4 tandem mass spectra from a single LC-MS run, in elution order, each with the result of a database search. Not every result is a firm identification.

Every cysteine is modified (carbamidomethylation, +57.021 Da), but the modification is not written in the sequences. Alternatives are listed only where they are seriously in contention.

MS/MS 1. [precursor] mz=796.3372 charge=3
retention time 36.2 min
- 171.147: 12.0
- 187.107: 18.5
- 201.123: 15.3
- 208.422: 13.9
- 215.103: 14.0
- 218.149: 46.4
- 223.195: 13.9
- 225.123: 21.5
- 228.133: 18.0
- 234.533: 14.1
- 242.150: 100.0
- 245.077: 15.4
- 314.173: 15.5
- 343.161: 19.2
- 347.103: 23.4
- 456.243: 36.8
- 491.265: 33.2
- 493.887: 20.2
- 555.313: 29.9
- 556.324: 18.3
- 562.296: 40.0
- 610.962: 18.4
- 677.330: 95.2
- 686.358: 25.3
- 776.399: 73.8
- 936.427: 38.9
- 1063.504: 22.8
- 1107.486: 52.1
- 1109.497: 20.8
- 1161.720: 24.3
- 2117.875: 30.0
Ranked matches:
  IQVDVMDCTGCGNCVDACIAK via the M+1 peak (prob. 99%)
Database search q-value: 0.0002
Peaks accounted for: int. VD-CO 187.107 | y2-NH3 201.123 | int. VD 215.103 | y2 218.149 | b2-NH3 225.123 | int. QV 228.133 | b2 242.150 | int. VDV 314.173 | int. QVD 343.161 | int. DAC 347.103 | b4 456.243 | y4 491.265 | b5 555.313 | y5 562.296 | y6 677.330 | b6 686.358 | y7 776.399 | y8 936.427 | y10 1107.486

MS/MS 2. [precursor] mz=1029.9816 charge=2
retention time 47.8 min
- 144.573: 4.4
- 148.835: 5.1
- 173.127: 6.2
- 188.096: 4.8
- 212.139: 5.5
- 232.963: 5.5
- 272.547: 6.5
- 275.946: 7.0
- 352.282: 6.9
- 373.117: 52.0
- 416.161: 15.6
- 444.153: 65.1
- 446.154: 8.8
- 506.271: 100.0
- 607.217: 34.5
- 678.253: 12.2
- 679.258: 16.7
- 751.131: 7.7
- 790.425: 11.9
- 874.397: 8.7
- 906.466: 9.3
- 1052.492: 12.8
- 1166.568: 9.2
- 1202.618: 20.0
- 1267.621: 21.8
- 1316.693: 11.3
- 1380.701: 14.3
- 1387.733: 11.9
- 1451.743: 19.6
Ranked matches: no confident match

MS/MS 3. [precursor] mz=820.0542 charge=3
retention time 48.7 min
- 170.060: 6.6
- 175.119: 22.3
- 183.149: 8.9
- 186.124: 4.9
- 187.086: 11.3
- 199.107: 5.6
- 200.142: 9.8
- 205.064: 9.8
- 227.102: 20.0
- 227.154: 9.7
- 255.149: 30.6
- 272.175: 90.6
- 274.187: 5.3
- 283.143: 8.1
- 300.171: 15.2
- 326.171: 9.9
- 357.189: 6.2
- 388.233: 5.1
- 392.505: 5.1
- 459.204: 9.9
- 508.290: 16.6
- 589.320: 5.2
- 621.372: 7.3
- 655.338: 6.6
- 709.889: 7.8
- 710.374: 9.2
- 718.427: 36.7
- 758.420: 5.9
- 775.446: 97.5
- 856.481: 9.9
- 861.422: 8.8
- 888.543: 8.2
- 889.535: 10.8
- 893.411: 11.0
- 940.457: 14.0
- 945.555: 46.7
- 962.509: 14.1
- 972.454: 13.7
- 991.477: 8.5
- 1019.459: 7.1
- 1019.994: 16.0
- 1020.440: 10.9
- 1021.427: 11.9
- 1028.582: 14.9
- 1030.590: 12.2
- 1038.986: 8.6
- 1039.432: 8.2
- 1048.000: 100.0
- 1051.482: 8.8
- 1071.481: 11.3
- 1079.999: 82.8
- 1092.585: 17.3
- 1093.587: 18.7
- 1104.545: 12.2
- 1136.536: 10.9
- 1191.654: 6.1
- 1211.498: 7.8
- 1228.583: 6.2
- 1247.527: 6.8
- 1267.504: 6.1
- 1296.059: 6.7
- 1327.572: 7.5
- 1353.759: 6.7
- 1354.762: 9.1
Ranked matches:
  WIGGTSAGCEPEVM[Oxidation]GLGPIYAVR plus a sodium ion in place of a proton (+21.982 Da), site not determined (prob. 90%)
Peaks accounted for: y1 175.119 | int. PE-CO 199.107 | int. M[Oxidation]G 205.064 | int. PE 227.102 | a2 272.175 | y2 274.187 | b2 300.171 | int. PEV 326.171 | b3 357.189 | y7^2+ 388.233 | y4 508.290 | y5 621.372 | y6 718.427 | y7-NH3 758.420 | y7 775.446 | y16-CH4SO^2+ 861.422 | y8 888.543 | y16^2+ 893.411 | y18-CH4SO^2+ 940.457 | y9 945.555 | y18^2+ 972.454 | y10-CH4SO 1028.582 | y21-CH4SO^2+ 1048.000 | y20^2+ 1051.482 | y21-NH3^2+ 1071.481 | y21^2+ 1079.999 | y10 1092.585 | y10 iso1 1093.587 | y22-CH4SO^2+ 1104.545 | y22^2+ 1136.536 | y11 1191.654 | b12 1267.504 | y13-CH4SO 1353.759 | y13-CH4SO iso1 1354.762

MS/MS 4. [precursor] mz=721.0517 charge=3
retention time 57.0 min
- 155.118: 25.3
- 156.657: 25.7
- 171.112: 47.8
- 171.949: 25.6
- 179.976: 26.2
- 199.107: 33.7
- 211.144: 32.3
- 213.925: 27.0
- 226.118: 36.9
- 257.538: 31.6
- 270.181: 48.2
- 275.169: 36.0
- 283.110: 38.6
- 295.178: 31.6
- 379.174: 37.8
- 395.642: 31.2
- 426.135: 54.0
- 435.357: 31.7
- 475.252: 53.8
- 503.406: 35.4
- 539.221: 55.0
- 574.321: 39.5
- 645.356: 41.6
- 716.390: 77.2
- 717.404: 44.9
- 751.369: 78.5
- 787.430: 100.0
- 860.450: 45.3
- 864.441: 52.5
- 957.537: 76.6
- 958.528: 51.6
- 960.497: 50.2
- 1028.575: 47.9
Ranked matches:
  M[Oxidation]YDIIVIGGGPAGLAAAVEAQK via the M+1 peak (prob. 99%)
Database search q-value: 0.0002
Peaks accounted for: int. IG 171.112 | int. GPA 226.118 | int. VIG 270.181 | y2 275.169 | a2 283.110 | b3 426.135 | y4 475.252 | b4 539.221 | y5 574.321 | y6 645.356 | y7 716.390 | b6 751.369 | y8 787.430 | b7 864.441 | y10 957.537 | b9-H2O 960.497 | y11 1028.575

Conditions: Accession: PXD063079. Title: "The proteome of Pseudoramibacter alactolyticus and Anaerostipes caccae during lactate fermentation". Organisms in this study: Anaerostipes caccae and Pseudoramibacter alactolyticus. Mid-exponential cell pellets lysed by bead beating in deoxycholate/B-PER, TCA precipitation, reduction/alkylation, trypsin digestion, C18 tip cleanup; label-free nanoLC-MS/MS on Q Exactive, C18, positive mode, Top10 DDA. Sample details: material: cells; time: mid-exponential phase. Protease for the digest: trypsin. The peptide ions were fragmented by HCD; the mass spectrometer was Q Exactive.